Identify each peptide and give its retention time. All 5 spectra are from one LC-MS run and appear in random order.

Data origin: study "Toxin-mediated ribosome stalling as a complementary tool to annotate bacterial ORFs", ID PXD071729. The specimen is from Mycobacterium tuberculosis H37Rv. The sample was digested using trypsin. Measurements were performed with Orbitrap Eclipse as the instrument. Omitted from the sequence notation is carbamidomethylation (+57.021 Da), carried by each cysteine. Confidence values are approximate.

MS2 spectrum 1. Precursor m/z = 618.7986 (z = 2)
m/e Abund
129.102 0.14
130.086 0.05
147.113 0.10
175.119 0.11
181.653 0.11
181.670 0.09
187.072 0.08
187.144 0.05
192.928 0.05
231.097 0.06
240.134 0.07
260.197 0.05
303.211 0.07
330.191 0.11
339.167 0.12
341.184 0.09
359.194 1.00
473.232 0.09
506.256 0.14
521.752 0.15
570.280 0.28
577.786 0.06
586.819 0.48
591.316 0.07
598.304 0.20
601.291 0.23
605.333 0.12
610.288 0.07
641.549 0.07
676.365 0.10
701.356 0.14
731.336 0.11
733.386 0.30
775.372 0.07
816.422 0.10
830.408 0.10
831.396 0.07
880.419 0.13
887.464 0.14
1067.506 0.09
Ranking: {"EGVAM(+15.99)GAVTTER": "99%"}
Fragment matches: 175.119 -> y1 | 506.256 -> y4 | 605.333 -> y5 | 676.365 -> y6 | 733.386 -> y7 | 880.419 -> y8 | 187.072 -> b2 | 731.336 -> b8 | 816.422 -> y8-CH4SO | 887.464 -> y9-CH4SO | 339.167 -> b4-H2O | 610.288 -> parent-NH3^2
Recorded at 34.8 min

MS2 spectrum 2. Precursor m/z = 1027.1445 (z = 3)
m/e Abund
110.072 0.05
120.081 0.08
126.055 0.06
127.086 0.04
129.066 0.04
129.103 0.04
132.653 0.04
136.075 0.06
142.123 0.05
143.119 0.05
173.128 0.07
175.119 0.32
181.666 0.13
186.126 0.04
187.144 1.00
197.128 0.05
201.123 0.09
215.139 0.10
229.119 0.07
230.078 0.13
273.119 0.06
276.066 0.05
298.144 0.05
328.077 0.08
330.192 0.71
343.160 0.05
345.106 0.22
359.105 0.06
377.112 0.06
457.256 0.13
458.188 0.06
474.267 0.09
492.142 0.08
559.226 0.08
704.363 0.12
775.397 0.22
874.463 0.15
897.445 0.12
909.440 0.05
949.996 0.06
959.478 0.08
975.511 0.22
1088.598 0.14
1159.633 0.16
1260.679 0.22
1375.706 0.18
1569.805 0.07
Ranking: {"TIDNDIDCTDVTFGHDTALTVATEAIDR": "99%"}
Fragment matches: 175.119 -> y1 | 474.267 -> y4 | 704.363 -> y6 | 775.397 -> y7 | 874.463 -> y8 | 975.511 -> y9 | 1088.598 -> y10 | 1159.633 -> y11 | 1260.679 -> y12 | 1375.706 -> y13 | 215.139 -> b2 | 273.119 -> y2-NH3 | 197.128 -> b2-H2O | 187.144 -> a2 | 173.128 -> internal VT-CO | 201.123 -> internal VT | 229.119 -> internal ID | 230.078 -> internal DN | 276.066 -> internal DC | 343.160 -> internal IDN | 345.106 -> internal DND | 359.105 -> internal DCT-H2O | 377.112 -> internal DCT | 458.188 -> internal IDND | 492.142 -> internal DCTD | 110.072 -> immonium H | 120.081 -> immonium F
Recorded at 105.2 min

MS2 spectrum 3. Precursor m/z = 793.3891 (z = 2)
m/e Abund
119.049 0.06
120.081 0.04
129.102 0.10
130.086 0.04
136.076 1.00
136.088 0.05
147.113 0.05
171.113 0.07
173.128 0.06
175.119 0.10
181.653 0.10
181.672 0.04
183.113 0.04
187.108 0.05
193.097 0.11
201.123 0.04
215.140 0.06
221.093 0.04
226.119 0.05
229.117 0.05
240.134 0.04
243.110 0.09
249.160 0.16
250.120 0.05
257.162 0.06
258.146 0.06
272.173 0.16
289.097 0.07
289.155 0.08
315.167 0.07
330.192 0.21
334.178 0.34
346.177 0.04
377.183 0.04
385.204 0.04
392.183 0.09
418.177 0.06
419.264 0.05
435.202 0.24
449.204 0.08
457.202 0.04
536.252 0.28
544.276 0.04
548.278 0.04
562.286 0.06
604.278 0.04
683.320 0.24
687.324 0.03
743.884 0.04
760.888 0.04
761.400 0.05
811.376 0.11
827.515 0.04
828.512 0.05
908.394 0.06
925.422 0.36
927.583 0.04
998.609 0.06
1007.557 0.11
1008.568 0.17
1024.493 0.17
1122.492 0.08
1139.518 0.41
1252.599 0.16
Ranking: {"IGYIDVNQFTCQK": "99%"}
Fragment matches: 147.113 -> y1 | 435.202 -> y3 | 536.252 -> y4 | 683.320 -> y5 | 811.376 -> y6 | 925.422 -> y7 | 1024.493 -> y8 | 1139.518 -> y9 | 1252.599 -> y10 | 171.113 -> b2 | 334.178 -> b3 | 562.286 -> b5 | 129.102 -> y1-H2O | 130.086 -> y1-NH3 | 257.162 -> y2-H2O | 258.146 -> y2-NH3 | 418.177 -> y3-NH3 | 908.394 -> y7-NH3 | 1122.492 -> y9-NH3 | 544.276 -> b5-H2O | 193.097 -> internal GY-CO | 201.123 -> internal ID-CO | 221.093 -> internal GY | 229.117 -> internal ID | 243.110 -> internal NQ | 289.097 -> internal CQ | 377.183 -> internal QFT | 392.183 -> internal YID | 449.204 -> internal GYID | 457.202 -> internal DVNQ | 120.081 -> immonium F | 136.076 -> immonium Y
Recorded at 87.3 min

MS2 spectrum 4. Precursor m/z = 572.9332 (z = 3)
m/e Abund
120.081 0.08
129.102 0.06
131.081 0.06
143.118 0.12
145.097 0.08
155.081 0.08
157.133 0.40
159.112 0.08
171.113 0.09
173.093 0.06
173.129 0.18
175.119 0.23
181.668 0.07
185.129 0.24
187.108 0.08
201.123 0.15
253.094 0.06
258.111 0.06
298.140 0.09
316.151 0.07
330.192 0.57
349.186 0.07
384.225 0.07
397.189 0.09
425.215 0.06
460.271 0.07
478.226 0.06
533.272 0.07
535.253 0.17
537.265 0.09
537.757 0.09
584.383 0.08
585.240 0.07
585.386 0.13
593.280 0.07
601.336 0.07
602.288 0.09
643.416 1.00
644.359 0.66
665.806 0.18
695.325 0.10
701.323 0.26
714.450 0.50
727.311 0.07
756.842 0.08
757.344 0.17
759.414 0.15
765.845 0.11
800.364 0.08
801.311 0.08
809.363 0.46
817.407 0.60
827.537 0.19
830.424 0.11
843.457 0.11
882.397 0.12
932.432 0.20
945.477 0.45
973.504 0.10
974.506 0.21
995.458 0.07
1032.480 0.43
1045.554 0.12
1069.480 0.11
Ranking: {"VSEAGGFHDPELESSR": "99%"}
Fragment matches: 175.119 -> y1 | 349.186 -> y3 | 478.226 -> y4 | 817.407 -> y7 | 932.432 -> y8 | 535.253 -> y9^2 | 665.806 -> y12^2 | 701.323 -> y13^2 | 765.845 -> y14^2 | 809.363 -> y15^2 | 187.108 -> b2 | 316.151 -> b3 | 756.842 -> y14-H2O^2 | 298.140 -> b3-H2O | 159.112 -> a2 | 120.081 -> immonium F
Recorded at 53.7 min

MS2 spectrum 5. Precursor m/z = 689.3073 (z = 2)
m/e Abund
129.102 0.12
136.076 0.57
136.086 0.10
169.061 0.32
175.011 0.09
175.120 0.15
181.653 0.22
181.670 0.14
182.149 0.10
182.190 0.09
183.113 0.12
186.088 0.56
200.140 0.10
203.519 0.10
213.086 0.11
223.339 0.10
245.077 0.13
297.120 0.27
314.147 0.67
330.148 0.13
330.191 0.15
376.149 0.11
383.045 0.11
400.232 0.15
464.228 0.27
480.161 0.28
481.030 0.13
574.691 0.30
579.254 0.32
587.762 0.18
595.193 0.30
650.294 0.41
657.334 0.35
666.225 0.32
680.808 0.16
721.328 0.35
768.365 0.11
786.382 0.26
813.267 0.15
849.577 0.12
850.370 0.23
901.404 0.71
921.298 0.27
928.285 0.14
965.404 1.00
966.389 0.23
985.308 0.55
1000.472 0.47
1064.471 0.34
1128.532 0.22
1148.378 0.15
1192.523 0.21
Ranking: {"GQQVDEAADAAM(+15.99)R": "99%"}
Fragment matches: 175.120 -> y1 | 464.228 -> y4 | 579.254 -> y5 | 650.294 -> y6 | 721.328 -> y7 | 850.370 -> y8 | 965.404 -> y9 | 1064.471 -> y10 | 1192.523 -> y11 | 186.088 -> b2 | 314.147 -> b3 | 400.232 -> y4-CH4SO | 657.334 -> y7-CH4SO | 901.404 -> y9-CH4SO | 1000.472 -> y10-CH4SO | 1128.532 -> y11-CH4SO | 587.762 -> y11-H2O^2 | 169.061 -> b2-NH3 | 297.120 -> b3-NH3
Recorded at 34.0 min